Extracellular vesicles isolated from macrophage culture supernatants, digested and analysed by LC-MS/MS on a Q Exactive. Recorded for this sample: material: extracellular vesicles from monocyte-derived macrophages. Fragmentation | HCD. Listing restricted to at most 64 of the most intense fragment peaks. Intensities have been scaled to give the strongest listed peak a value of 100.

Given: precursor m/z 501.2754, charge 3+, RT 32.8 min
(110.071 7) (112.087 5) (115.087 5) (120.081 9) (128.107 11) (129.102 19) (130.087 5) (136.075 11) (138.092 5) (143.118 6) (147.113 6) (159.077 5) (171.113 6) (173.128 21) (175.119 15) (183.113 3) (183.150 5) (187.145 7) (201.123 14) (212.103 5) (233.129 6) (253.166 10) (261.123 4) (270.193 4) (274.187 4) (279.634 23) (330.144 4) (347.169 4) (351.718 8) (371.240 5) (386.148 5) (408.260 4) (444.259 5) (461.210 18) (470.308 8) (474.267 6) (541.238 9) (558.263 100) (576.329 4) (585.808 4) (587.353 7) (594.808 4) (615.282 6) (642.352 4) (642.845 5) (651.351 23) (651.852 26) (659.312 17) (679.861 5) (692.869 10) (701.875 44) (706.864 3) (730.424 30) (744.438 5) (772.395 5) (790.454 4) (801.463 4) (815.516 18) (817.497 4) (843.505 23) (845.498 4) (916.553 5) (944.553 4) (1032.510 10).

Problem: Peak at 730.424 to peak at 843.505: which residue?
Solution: Delta = 113.081; match: leucine or isoleucine (L/I) (residue mass 113.084).

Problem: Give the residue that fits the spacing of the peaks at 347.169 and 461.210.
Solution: The residue matching the gap of 114.041 is asparagine (N), residue mass 114.043.

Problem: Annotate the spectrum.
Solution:
* 112.087 = immonium R-NH3
* 136.075 = immonium Y
* 173.128 = a(2)
* 183.113 = b(2)-H2O
* 201.123 = b(2)
* 212.103 = int PN
* 233.129 = int PY-CO
* 261.123 = int PY
* 270.193 = int LR
* 279.634 = y(5)++
* 330.144 = y(3)-NH3
* 347.169 = y(3)
* 371.240 = int TLR
* 461.210 = y(4)
* 470.308 = b(4)
* 541.238 = y(5)-NH3
* 558.263 = y(5)
* 585.808 = y(10)-H2O++
* 594.808 = y(10)++
* 642.352 = y(11)-H2O++
* 651.351 = y(11)++
* 651.852 = y(11)++ M+1
* 659.312 = y(6)
* 692.869 = y(12)-H2O++
* 701.875 = y(12)++
* 730.424 = b(6)
* 772.395 = y(7)
* 815.516 = a(7)
* 843.505 = b(7)
* 944.553 = b(8)
* 1032.510 = y(9)

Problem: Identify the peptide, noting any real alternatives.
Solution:
#1 VTLRPYLTPNDRG	99%

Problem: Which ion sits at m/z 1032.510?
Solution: At m/z 1032.510 the ion is y(9), which denotes the last 9 residues (PYLTPNDRG), charge 1+.

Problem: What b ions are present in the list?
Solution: b2, b4, b6, b7 and b8.

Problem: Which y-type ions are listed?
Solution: y3, y4, y5, y6, y7, y9, y10, y11 and y12.

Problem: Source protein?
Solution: Aminopeptidase N (ANPEP, P15144), residues 87 to 99.